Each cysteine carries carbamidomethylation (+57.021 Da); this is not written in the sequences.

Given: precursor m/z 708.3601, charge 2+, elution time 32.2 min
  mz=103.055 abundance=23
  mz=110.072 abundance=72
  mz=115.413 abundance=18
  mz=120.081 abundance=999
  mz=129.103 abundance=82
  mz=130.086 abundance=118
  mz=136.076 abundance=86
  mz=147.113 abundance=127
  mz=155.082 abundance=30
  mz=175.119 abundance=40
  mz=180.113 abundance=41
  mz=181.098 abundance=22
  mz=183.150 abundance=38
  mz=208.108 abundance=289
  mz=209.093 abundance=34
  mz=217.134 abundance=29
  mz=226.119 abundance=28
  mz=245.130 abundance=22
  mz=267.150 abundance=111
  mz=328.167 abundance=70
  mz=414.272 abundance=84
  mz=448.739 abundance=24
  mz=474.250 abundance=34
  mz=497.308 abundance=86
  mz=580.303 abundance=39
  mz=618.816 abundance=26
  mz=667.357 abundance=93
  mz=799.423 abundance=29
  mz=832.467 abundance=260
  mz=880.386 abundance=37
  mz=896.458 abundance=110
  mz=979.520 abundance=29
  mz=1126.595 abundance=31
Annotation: y1+ +K = 147.113; y4+ +GPI = 414.272; y7+ +THM[Oxidation] = 799.423; y8+ +P = 896.458; y8++ = 448.739; b2+ +QP = 226.119; y1-H2O+ = 129.103; y1-NH3+ = 130.086; y5-CH4SO+ = 497.308; y8-CH4SO+ = 832.467; b2-H2O+ = 208.108; b2-NH3+ = 209.093; int GP = 155.082; int PF-CO = 217.134; int PF = 245.130; imm(H) = 110.072; imm(F) = 120.081
Sequence: QPFFPTHM[Oxidation]GPIK
Certainty: 0.90
Alternatives: nothing close
Modifications: oxidation on M8 | Calculated monoisotopic mass: 1414.7067 Da | Precursor error: -0.8 ppm | Share of listed intensity explained: 77% | Cleavages seen: 5 of 11 | Neutral mass: 1414.706 Da | Residues the ladder does not order: Q1-P2, T6-M8, G9-I11

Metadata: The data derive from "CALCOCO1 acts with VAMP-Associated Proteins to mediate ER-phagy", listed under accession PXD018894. The biological material was derived from Homo sapiens. Sample details: strain: Flp-In T-REx HEK293; material: cell lysate; genotype: stable expression of EGFP-CALCOCO1; treatment: bait: EGFP-CALCOCO1; extract: GFP immunoprecipitate. Proteolytic enzyme: trypsin. Spectra were acquired by HCD fragmentation; the instrument was Q Exactive.